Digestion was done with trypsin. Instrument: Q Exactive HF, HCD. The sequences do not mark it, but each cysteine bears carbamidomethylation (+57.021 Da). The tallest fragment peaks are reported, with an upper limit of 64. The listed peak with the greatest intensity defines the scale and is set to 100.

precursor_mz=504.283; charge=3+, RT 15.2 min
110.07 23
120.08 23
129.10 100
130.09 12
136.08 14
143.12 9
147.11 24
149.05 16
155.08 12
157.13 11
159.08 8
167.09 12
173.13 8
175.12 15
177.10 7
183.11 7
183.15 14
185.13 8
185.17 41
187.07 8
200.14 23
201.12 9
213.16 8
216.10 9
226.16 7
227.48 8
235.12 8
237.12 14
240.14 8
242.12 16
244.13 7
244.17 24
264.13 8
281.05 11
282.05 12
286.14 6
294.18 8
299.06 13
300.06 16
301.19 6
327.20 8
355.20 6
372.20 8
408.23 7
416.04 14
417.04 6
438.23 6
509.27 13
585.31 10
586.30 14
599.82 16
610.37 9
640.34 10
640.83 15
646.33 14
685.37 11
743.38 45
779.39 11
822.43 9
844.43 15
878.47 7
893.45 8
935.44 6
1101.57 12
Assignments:
147.11	y1
294.18	y2
408.23	y3
509.27	y4
646.33	y5
743.38	y6
372.20	y6^2+
844.43	y7
1101.57	y10
599.82	y11^2+
185.13	b2
129.10	y1-H2O
130.09	y1-NH3
157.13	a2
355.20	internal PGSI
110.07	imm(H)
120.08	imm(F)
Proposed peptides:
* LAKPGSITPHTNFK | 99%
Modifications: none; Chemical formula: C69H111N19O19; Theoretical neutral mass: 1509.8304 Da; Explained intensity: 39%; Observed mass: 1509.827 Da; Specificity: one end was not made by the enzyme; Order not fixed by the main ion series: L1-A2, G5-I7